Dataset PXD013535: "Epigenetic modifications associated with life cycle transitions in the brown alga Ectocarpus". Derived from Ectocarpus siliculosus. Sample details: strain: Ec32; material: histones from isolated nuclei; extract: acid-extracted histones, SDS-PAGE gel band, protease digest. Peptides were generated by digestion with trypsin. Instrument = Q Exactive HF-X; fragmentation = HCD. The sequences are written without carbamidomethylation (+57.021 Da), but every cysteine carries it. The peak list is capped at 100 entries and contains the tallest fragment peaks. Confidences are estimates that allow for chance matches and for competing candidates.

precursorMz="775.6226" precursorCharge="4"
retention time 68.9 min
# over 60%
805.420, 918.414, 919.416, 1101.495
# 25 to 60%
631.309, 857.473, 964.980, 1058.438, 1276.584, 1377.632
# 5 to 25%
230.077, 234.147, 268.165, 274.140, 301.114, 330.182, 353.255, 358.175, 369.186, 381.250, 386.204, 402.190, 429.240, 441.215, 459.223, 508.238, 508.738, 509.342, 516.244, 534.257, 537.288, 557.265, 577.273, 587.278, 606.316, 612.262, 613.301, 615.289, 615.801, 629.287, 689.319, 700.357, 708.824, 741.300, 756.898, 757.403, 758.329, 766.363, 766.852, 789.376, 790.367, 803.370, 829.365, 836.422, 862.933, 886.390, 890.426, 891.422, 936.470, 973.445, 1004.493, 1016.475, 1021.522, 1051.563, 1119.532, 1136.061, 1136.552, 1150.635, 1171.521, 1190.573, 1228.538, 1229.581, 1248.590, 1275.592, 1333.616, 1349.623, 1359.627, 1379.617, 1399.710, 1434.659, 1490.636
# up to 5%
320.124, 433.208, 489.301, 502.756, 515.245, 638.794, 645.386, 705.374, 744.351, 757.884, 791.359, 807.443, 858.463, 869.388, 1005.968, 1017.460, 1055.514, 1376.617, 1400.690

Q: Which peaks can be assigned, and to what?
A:
577.27 y4
803.37 y6
402.19 y6(2+)
1101.50 y9
1229.58 y10
615.29 y10(2+)
1399.71 y12
700.36 y12(2+)
756.90 y13(2+)
805.42 y14(2+)
537.29 y14(3+)
862.93 y15(2+)
936.47 y16(2+)
964.98 y17(2+)
1021.52 y18(2+)
1136.06 y21(2+)
386.20 b3
515.25 b4
629.29 b5
758.33 b6
829.37 b7
886.39 b8
1058.44 b10
1171.52 b11
1228.54 b12
1490.64 b14
766.36 b22(3+)
612.26 b5-17
741.30 b6-17
230.08 int(GGD)
268.17 int(PLG)
301.11 int(AGGD)
320.12 int(GFD)
381.25 int(PLGL)
433.21 int(DLGF)
509.34 int(PLGLK)
757.40 y13(2+) 13C

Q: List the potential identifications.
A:
  KQEENEAGGDLGFDPLGLKPSNPESWER (confidence 0.99)

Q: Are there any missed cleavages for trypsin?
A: Uncut after K1; total 1.